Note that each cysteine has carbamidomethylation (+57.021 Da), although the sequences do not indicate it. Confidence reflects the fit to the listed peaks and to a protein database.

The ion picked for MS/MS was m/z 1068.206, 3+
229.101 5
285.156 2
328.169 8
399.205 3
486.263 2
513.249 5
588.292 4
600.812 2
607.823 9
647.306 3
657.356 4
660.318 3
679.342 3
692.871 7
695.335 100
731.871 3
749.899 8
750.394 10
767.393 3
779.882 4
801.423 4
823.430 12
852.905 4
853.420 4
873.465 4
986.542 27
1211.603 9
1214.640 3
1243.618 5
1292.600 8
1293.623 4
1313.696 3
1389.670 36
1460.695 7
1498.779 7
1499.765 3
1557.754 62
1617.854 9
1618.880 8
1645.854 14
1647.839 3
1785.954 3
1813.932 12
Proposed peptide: RKGMDTLALPMVANFPAPPTEEASTAIW[Dioxidation]R
Estimated confidence: speculative, 35%
Runners-up: none found
Precursor neutral mass: 3201.596 Da
Fragment assignments: internal PM = 229.10, internal VAN = 285.16, internal PMV = 328.17, internal PMVA = 399.21, internal PMVAN = 513.25, b5 = 588.29, b11 2+ = 607.82, b12 2+ = 657.36, internal PMVANF = 660.32, b13 2+ = 692.87, y12 2+ = 695.34, b14 2+ = 749.90, b15 2+ = 823.43, y15 2+ = 852.91, b8 = 873.47, b9 = 986.54, b11 = 1214.64, y11 = 1292.60, b12 = 1313.70, y12 = 1389.67, y13 = 1460.70, b14 = 1498.78, y14 = 1557.75, a15 = 1617.85, b15 = 1645.85, a17 = 1785.95, b17 = 1813.93

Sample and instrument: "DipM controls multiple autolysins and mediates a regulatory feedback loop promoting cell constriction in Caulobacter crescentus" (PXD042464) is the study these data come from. Sample: Caulobacter vibrioides. Conditions of this sample: strain: NA1000 derivative; material: cells; extract: anti-FLAG co-immunoprecipitation after formaldehyde crosslinking. The protein sample was treated with trypsin for digestion. Peptides were fragmented with HCD and the spectra were recorded on Q Exactive Plus.